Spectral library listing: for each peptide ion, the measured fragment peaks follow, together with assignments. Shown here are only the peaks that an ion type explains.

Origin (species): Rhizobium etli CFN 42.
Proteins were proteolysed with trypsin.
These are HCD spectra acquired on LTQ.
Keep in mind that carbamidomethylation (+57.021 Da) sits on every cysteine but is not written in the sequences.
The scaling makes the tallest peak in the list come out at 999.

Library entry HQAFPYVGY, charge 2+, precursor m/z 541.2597
BEGIN PEAKS
    110.072 [533] imm(H)
    120.081 [452] imm(F)
    136.076 [344] imm(Y)
    182.082 [765] y1+
    239.103 [827] y2+
    266.125 [275] b2+
    291.146 [229] b5++
    337.163 [173] b3+
    338.171 [93] y3+
    456.235 [131] a4+
    484.231 [851] b4+
    598.290 [84] y5+
    716.352 [151] a6+
    744.348 [999] b6+
    843.417 [313] b7+
    900.443 [148] b8+
END PEAKS
Certainty: near certain

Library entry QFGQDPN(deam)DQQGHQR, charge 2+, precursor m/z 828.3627
BEGIN PEAKS
    110.071 [11] imm(H)
    175.120 [114] y1+
    186.088 [54] internal GQ
    248.140 [149] a2+
    258.124 [61] b2-H2O+
    259.108 [27] b2-NH3+
    276.135 [80] b2+
    301.115 [73] internal GQD
    303.178 [91] y2+
    328.114 [27] internal DPN(deam)
    333.157 [113] b3+
    440.237 [22] y3+
    443.206 [48] b4-H2O+
    444.189 [29] b4-NH3+
    497.260 [85] y4+
    531.740 [17] y9-H2O++
    532.234 [23] y9-NH3++
    540.746 [433] y9++
    558.232 [263] b5-H2O+
    559.220 [88] b5-NH3+
    576.243 [60] b5+
    598.262 [31] y10++
    625.320 [27] y5+
    690.800 [27] y12++
    753.376 [197] y6+
    819.360 [126] p-H2O++
    819.854 [221] p-NH3++
    868.407 [247] y7+
    983.431 [166] y8+
    1062.469 [64] y9-H2O+
    1063.464 [89] y9-NH3+
    1080.484 [999] y9+
    1195.516 [113] y10+
    1380.590 [102] y12+
END PEAKS
Certainty: near certain